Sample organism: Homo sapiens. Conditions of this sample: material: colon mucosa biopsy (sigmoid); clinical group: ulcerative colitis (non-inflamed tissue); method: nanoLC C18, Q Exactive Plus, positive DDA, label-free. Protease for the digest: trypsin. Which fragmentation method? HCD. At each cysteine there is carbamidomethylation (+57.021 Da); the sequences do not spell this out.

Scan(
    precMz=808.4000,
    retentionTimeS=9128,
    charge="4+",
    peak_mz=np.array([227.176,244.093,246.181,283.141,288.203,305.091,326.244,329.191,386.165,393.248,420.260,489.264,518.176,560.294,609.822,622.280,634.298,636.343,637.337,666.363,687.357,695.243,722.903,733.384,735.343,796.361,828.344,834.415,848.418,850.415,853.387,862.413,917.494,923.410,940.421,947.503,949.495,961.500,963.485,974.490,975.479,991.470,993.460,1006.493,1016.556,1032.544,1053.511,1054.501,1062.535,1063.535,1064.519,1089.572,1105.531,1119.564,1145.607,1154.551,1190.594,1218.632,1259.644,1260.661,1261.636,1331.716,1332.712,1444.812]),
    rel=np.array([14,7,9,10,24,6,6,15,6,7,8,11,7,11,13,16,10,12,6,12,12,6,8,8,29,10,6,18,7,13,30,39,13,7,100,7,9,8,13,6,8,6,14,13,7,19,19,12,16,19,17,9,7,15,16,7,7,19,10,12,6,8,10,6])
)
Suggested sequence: KKYPTDGSEIVLLTDGEDNTISGCFNEVK isolated at M+1 (prob. 85%)
Molecular formula: C139H221N35O51S; Matched intensity: 41%; Bonds covered: 15 of 28; Source protein: Calcium-activated chloride channel regulator 1 (CLCA1, A8K7I4); Organism: Homo sapiens; Neutral mass: 3229.571 Da (M+1 peak)
Assignments: y2 = 246.181; int SGC = 305.091; int IVL = 326.244; b3 = 420.260; y4 = 489.264; b10^2 = 560.294; b11^2 = 609.822; y5 = 636.343; b12^2 = 666.363; b13^2 = 722.903; b6 = 733.384; y6 = 796.361; y7 = 853.387; y8-NH3 = 923.410; y8 = 940.421; b9 = 1006.493; y9 = 1053.511; b10 = 1119.564; y10 = 1154.551; b11 = 1218.632; b12 = 1331.716; b12 iso1 = 1332.712; b13 = 1444.812